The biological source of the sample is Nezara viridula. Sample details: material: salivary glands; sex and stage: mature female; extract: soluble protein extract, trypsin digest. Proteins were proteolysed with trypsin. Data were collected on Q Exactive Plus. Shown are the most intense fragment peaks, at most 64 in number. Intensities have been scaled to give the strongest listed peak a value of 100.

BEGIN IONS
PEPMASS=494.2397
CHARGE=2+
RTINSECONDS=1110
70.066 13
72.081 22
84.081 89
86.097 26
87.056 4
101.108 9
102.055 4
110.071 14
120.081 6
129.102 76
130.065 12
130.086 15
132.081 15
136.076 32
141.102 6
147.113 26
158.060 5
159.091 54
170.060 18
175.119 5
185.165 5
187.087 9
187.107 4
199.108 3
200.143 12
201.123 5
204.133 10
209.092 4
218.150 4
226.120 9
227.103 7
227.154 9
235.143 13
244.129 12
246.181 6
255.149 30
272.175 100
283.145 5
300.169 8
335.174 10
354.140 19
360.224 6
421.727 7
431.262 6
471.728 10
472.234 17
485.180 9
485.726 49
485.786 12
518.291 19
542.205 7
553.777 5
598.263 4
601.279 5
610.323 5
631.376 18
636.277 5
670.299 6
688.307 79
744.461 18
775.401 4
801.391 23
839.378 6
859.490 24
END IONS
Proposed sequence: WISEHMGK (near certain, 99%)
Mods: none
Calculated monoisotopic mass: 986.4644 Da
Mass error: +0.5 ppm
Protein: ATP-citrate synthase (NEZAVI_LOCUS9410, A0A9P0HD35)
Protein positions: 84-91
Peaks accounted for: 84.081 Imm-K-NH3; 86.097 Imm-L/I; 101.108 Imm-K; 102.055 Imm-E; 110.071 Imm-H; 129.102 y1-H2O; 130.086 y1-NH3; 147.113 y1; 159.091 Imm-W; 187.107 y2-NH3; 201.123 IS internal; 204.133 y2; 272.175 a2; 300.169 b2; 335.174 y3; 354.140 SEH internal; 472.234 y4; 485.180 SEHM internal; 485.726 precursor-NH3++; 601.279 y5; 670.299 y6-H2O; 688.307 y6; 801.391 y7
Likely also present: KDLLSANVK, charge 2, m/z 494.30; its peaks: 244.129 b2; 246.181 y2; 360.224 y3; 431.262 y4; 518.291 y5; 631.376 y6; 744.461 y7; 859.490 y8